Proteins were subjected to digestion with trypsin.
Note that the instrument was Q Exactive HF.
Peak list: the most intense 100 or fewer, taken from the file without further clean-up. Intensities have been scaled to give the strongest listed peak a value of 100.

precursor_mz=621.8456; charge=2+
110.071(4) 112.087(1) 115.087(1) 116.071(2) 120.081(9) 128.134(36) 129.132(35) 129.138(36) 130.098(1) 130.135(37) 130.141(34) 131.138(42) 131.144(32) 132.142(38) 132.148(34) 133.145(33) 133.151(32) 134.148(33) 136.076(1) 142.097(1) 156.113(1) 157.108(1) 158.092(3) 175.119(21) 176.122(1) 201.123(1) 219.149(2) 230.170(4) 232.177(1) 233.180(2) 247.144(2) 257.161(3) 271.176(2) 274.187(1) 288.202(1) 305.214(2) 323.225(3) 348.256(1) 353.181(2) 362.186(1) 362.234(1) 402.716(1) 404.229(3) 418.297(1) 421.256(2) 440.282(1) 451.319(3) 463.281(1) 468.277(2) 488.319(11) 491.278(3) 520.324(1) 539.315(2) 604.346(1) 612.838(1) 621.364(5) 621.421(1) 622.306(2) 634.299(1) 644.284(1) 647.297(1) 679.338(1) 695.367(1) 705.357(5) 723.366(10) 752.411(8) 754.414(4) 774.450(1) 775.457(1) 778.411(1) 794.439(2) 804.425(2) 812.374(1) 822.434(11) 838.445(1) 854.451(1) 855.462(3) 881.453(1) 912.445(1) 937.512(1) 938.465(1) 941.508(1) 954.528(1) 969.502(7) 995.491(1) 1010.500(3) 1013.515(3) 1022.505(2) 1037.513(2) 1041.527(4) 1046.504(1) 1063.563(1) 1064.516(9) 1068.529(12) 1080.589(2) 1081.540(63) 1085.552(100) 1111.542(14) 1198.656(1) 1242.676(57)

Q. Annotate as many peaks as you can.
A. 1242.676 [prec]; 131.138 [reporter]; 132.142 [reporter]; 130.135 [reporter]; 128.134 [reporter]; 129.138 [reporter]; 129.132 [reporter]; 130.141 [reporter]; 132.148 [reporter]; 134.148 [reporter]; 133.145 [reporter]; 133.151 [reporter]; 131.144 [reporter]; 175.119 [y_1]; 822.434 [b_5]; 723.366 [b_4]; 120.081 [Imm-F]; 752.411 [y_6]; 969.502 [b_6]; 705.357 [b_4-H2O]; 158.092 [y_1-NH3]; 491.278 [b_2]; 257.161 [y_2-NH3]; 404.229 [y_3-NH3]; 305.214 [intact tag]; 804.425 [b_5-H2O]; 421.256 [y_3]; 794.439 [a_5]; 274.187 [y_2]; 176.122 [y_1 isotope]; 112.087 [Imm-R-NH3]; 520.324 [y_4]; 941.508 [a_6]; 612.838 [prec-H2O^2]; 881.453 [y_7]; 362.234 [b_1]; 604.346 [y_5-NH3]; 157.108 [y_1-H2O]; 695.367 [a_4]; 463.281 [a_2]

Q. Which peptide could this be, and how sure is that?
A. (tmtpro)-GEMTVFVR
Confidence in the match: firm
Also possible: nothing close

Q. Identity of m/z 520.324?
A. You are looking at y_4 at m/z 520.324, which corresponds to the last 4 residues (VFVR), charge 1+.

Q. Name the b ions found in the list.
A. b1, b2, b4, b5 and b6.